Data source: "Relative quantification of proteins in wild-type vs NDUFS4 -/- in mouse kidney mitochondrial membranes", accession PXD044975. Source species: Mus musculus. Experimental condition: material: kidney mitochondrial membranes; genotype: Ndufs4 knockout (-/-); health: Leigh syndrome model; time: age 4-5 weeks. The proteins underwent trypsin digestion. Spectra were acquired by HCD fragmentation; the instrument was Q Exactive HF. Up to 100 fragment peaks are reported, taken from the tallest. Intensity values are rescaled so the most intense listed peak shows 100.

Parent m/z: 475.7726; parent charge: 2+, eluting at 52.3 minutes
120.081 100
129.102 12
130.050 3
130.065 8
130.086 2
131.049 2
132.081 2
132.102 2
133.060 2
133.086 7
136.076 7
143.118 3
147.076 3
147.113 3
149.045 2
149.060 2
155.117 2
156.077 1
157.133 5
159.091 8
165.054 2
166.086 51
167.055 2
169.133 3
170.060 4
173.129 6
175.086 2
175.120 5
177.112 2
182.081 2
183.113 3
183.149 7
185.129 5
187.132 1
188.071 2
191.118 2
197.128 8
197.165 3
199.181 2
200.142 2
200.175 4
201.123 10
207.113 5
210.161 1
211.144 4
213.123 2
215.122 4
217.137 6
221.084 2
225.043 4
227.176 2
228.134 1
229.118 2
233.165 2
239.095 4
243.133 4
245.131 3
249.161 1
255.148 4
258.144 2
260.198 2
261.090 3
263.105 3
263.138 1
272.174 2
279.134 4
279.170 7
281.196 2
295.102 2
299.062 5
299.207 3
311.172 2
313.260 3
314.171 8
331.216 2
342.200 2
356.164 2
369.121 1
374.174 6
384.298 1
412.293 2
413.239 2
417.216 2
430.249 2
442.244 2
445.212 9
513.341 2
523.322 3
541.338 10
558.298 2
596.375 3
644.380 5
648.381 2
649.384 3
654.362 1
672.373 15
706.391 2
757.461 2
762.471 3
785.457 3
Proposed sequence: KVALEMLF, high
Modifications: none
Mass error: -0.0 ppm
Cleavages seen: 5 of 7
Observed mass: 949.531 Da
Specificity: one end was not made by the enzyme
Residues the ladder does not order: K1-A3
Annotated peaks: 120.081 [imm(F)], 157.133 [int(AL-CO)], 166.086 [y1], 185.129 [int(AL)], 200.175 [a2], 210.161 [b2-H2O], 211.144 [b2-NH3], 217.137 [int(ML-CO)], 243.133 [int(LE)], 245.131 [int(ML)], 261.090 [int(EM)], 279.170 [y2], 281.196 [b3-H2O], 299.207 [b3], 314.171 [int(ALE)], 356.164 [int(LEM-H2O)], 374.174 [int(LEM)], 384.298 [a4], 412.293 [b4], 413.239 [int(VALE)], 445.212 [int(ALEM)], 513.341 [a5], 523.322 [b5-H2O], 541.338 [b5], 644.380 [a6], 654.362 [b6-H2O], 672.373 [b6], 757.461 [a7], 785.457 [b7]